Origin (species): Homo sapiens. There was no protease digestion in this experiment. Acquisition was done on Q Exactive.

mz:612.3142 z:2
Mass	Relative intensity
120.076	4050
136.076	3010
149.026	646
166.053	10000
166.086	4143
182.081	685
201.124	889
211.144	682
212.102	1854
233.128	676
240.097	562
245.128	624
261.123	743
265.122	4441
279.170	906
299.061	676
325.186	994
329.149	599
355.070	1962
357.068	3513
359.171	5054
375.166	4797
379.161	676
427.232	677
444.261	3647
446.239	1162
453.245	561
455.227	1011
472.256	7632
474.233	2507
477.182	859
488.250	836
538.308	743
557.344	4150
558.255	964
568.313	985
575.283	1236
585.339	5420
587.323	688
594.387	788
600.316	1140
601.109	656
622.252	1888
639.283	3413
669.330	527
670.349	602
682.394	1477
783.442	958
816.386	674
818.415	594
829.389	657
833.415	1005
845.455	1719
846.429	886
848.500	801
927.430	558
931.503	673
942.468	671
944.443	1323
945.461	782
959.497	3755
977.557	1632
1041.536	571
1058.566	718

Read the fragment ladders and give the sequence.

Precursor: m/z 612.3142; charge: 2+; neutral mass: 1222.614 Da.

Series: y; read from: C-terminus; start: water plus a proton (19.018):
y1 166.053: +147.035 = M(+15.99)
y2 265.122: +99.069 = V
y3 379.161: +114.039 = N
y5 639.283: +260.122 = a gap (could be L/I + M(+15.99), or P + Y, in either order)
From the end of the y ladder to the whole peptide (MH+): 584.34 = an unassigned stretch

Stepping through the b ions from the N-terminus, beginning from a proton (1.007):
b2 211.144: +210.137 = a gap (could be L/I + P, in either order)
b3 325.186: +114.042 = N
b4 472.256: +147.070 = F
b5 585.339: +113.083 = L/I
b6 682.394: +97.055 = P
b7 845.455: +163.061 = Y
b8 959.497: +114.042 = N
b9 1058.566: +99.069 = V
Delta (MH+ - H2O - last b): 147.04 = M(+15.99)

What the steps support is (210.137 Da)NFLPYNVM(+15.99); they leave the rest open. I and L are not distinguished.

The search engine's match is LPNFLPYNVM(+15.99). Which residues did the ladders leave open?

- LP: calculated 210.137, observed 210.137
The whole peptide comes to 1222.606 Da, against 1222.614 measured.

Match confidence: high
Annotated peaks:
| m/z | ion |
|---|---|
| 166.053 | y1 |
| 472.256 | b4 |
| 585.339 | b5 |
| 359.171 | int. PNF |
| 375.166 | int. PYN |
| 265.122 | y2 |
| 557.344 | a5 |
| 959.497 | b8 |
| 444.261 | a4 |
| 639.283 | y5 |
| 136.076 | Y immonium |
| 474.233 | int. PYNV |
| 622.252 | y5-NH3 |
| 212.102 | int. PN |
| 845.455 | b7 |
| 682.394 | b6 |
| 575.283 | y5-CH4SO |
| 455.227 | b4-NH3 |
| 325.186 | b3 |
| 568.313 | b5-NH3 |
| 201.124 | y2-CH4SO |
| 488.250 | int. LPYN |
| 261.123 | int. PY |
| 1058.566 | b9 |
| 211.144 | b2 |
| 233.128 | int. PY-CO |
| 379.161 | y3 |
| 931.503 | a8 |
| 942.468 | b8-NH3 |
| 1041.536 | b9-NH3 |